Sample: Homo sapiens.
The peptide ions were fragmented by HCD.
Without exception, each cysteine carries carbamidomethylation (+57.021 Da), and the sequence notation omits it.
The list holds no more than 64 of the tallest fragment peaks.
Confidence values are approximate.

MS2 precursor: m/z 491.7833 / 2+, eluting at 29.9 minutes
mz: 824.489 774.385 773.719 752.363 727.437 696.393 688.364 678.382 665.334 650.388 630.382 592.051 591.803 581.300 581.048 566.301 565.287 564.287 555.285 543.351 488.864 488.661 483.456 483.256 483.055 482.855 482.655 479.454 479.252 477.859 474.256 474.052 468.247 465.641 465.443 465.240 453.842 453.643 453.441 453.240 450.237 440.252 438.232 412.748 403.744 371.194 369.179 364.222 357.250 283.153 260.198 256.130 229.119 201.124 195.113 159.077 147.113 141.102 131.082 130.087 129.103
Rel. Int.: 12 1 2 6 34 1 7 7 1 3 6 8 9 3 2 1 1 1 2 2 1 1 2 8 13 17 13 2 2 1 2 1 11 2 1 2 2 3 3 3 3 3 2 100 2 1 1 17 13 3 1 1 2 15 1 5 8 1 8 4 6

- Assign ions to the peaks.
  147.113 y1 +K; 260.198 y2 +L; 357.250 y3 +P; 543.351 y5 +SV; 630.382 y6 +S; 727.437 y7 +P; 364.222 y7(2+); 824.489 y8 +P; 412.748 y8(2+); 159.077 b2 +SA; 256.130 b3 +P; 129.103 y1-H2O; 130.087 y1-NH3; 403.744 y8-H2O(2+); 131.082 a2; 195.113 PP internal; 369.179 PPSS internal; 371.194 PSSV internal; 468.247 PPSSV internal

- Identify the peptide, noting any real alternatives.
  SAPPSSVPLK
Estimated probability: 99%
Lower-ranked matches: none in contention

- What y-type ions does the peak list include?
  y1, y2, y3, y5, y6, y7 and y8.

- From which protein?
  Nuclear pore complex protein Nup214 (NUP214, P35658), residues 631 to 640.

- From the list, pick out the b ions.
  b2 and b3.

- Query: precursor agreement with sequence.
  By calculation the m/z is 491.7820, which means an error of +2.6 ppm.